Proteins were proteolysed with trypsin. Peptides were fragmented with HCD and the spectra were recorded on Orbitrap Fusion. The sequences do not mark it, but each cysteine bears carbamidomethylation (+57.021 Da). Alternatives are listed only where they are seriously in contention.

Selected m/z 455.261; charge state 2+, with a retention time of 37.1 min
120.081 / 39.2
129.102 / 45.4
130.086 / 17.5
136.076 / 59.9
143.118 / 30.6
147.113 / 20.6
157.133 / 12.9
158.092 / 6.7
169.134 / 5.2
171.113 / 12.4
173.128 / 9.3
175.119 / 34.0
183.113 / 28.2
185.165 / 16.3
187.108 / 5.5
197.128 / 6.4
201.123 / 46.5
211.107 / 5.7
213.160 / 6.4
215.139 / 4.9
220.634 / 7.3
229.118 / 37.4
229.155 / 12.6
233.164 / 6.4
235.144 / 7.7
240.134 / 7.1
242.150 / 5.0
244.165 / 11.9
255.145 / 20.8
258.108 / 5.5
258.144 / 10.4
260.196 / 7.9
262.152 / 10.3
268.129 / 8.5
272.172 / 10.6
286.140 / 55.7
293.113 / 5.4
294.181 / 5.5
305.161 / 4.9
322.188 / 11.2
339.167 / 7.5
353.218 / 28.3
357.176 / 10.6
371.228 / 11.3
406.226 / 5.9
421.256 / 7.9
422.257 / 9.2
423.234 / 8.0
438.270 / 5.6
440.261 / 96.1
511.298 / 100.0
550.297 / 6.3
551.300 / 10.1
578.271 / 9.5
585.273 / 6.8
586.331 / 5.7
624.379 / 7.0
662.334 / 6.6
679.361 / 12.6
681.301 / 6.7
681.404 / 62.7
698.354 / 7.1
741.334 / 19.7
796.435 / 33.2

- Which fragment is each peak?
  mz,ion
175.119,y1
272.172,y2
440.261,y4
220.634,y4^2
511.298,y5
624.379,y6
681.404,y7
796.435,y8
229.118,b2
286.140,b3
158.092,y1-NH3
255.145,y2-NH3
423.234,y4-NH3
211.107,b2-H2O
268.129,b3-H2O
201.123,a2
258.144,a3
143.118,int. GI-CO
171.113,int. GI
240.134,int. APA
242.150,int. GIA
353.218,int. IAPA
357.176,int. DGIA

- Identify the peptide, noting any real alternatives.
  LDGIAPAPR
How sure: confident, 99%
Next best: none found

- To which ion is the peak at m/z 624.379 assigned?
  What appears at m/z 624.379 is y6, namely the last 6 residues (IAPAPR), charge 1+.

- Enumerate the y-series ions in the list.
  y1, y2, y4, y5, y6, y7 and y8.